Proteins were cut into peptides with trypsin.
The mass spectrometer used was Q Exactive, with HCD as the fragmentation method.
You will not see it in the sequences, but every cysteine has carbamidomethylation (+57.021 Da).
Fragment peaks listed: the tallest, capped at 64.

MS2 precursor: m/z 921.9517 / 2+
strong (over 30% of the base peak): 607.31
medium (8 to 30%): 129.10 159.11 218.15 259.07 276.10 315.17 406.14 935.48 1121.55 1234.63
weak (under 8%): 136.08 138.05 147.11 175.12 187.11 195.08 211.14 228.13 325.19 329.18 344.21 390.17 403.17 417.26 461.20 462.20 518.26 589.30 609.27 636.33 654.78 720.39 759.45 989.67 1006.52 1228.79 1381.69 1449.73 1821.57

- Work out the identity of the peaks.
  129.10 y1-H2O, 136.08 Y immonium, 147.11 y1, 159.11 a2, 187.11 b2, 211.14 IP internal, 218.15 y2, 228.13 VQ internal, 276.10 QM[+15.9949] internal, 315.17 b3, 325.19 NIP internal, 329.18 y3-H2O, 390.17 PYE internal, 461.20 PYEA internal, 462.20 b4, 589.30 y5-H2O, 607.31 y5, 609.27 b5, 720.39 y6, 935.48 y8, 1006.52 y9, 1121.55 y10, 1234.63 y11, 1381.69 y12

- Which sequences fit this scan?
  SVQM[+15.9949]FLDATNIPYEAK
Probability: 99%

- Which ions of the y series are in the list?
  y1, y2, y5, y6, y8, y9, y10, y11 and y12.

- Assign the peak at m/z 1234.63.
  What appears at m/z 1234.63 is y11, namely the last 11 residues (LDATNIPYEAK), charge 1+.